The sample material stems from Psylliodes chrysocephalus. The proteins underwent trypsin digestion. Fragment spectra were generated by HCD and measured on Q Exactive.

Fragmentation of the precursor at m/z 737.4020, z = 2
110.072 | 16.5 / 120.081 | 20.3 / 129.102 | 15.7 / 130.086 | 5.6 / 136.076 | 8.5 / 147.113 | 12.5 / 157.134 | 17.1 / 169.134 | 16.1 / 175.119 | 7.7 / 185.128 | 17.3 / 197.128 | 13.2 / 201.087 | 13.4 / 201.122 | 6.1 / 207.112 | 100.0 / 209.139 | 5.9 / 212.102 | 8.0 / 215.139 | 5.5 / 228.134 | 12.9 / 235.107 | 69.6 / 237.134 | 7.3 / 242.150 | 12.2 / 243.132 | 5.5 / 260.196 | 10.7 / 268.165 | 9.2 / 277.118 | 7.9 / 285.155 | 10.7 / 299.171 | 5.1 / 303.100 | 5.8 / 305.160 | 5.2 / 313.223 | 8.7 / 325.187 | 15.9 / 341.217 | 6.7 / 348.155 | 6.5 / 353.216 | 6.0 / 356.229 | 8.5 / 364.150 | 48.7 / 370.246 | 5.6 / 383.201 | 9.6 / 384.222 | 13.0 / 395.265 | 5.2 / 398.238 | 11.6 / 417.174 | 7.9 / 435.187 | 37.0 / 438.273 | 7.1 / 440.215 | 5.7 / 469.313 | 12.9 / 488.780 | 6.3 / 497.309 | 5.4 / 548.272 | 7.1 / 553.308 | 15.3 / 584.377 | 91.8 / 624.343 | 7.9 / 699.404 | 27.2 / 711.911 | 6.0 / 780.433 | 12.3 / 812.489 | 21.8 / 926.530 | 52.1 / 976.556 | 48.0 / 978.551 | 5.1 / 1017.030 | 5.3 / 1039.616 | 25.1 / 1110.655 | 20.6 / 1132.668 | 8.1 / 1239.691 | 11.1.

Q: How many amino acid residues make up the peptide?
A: Residues: 13.

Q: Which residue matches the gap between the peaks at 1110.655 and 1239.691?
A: The interval measures 129.036 and matches glutamate (E), residue mass 129.043.

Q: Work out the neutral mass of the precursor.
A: Result 1472.789 Da; calc: (m/z − 1.00728) × 2.

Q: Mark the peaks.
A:
* 147.11 = y1 +K
* 260.20 = y2 +L
* 584.38 = y5 +PNL
* 699.40 = y6 +D
* 812.49 = y7 +L
* 926.53 = y8 +N
* 1039.62 = y9 +L
* 1110.66 = y10 +A
* 1239.69 = y11 +E
* 235.11 = b2 +SF
* 364.15 = b3 +E
* 435.19 = b4 +A
* 548.27 = b5 +L
* 129.10 = y1-H2O
* 130.09 = y1-NH3
* 469.31 = y4-H2O
* 398.24 = y7-NH3++
* 417.17 = b4-H2O
* 207.11 = a2
* 157.13 = int(AL-CO)
* 185.13 = int(AL)
* 201.09 = int(EA)
* 212.10 = int(PN)
* 228.13 = int(LN)
* 277.12 = int(FE)
* 299.17 = int(ALN)
* 325.19 = int(PNL)
* 341.22 = int(LNL)
* 348.16 = int(FEA)
* 438.27 = int(PNLL)
* 440.22 = int(NLDP)
* 120.08 = Imm-F

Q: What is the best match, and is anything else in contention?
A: {"SFEALNLDPNLLK": "secure"}